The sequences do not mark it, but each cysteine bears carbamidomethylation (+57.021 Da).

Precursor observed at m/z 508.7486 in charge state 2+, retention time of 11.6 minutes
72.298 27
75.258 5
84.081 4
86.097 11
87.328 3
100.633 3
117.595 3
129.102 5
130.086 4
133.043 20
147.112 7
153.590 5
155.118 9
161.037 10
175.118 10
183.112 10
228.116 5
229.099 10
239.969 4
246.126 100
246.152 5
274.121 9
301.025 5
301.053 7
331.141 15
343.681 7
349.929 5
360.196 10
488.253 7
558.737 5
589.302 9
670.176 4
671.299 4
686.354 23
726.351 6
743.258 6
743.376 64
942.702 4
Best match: CLGPTQGGAR
P(correct): 0.99
Formula: C40H69N15O14S | Matched intensity: 66% | Cleavages seen: 7 of 9 | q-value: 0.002 | Source protein: Uncharacterized protein (NITMOv2_1266, A0A0K2G9Z6) | Organism: Nitrospira moscoviensis | Measured neutral mass: 1015.483 Da | Stretches of unproven order: C1-L2
Annotated peaks: 86.097 [imm(L/I)]; 133.043 [a1]; 175.118 [y1]; 246.126 [a2]; 246.152 [y2]; 274.121 [b2]; 331.141 [b3]; 343.681 [y7++]; 360.196 [y4]; 488.253 [y5]; 589.302 [y6]; 686.354 [y7]; 726.351 [y8-NH3]; 743.376 [y8]

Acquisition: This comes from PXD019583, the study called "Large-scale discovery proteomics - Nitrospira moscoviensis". The biological source of the sample is Nitrospira moscoviensis. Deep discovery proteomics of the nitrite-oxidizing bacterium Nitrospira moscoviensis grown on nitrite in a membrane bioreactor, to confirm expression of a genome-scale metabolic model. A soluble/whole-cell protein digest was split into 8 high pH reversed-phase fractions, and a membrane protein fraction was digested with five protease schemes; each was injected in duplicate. Sample conditions: run type: fraction series; strain: M-1; genome: NZ_CP011801.1; material: cells; medium: NOB mineral salts medium with nitrite; setting: membrane bioreactor, steady state; extract: soluble protein fraction, high pH reversed-phase fractionated; fraction: high pH fraction 8. Proteins were digested with trypsin. Tandem mass spectra were obtained on Q Exactive.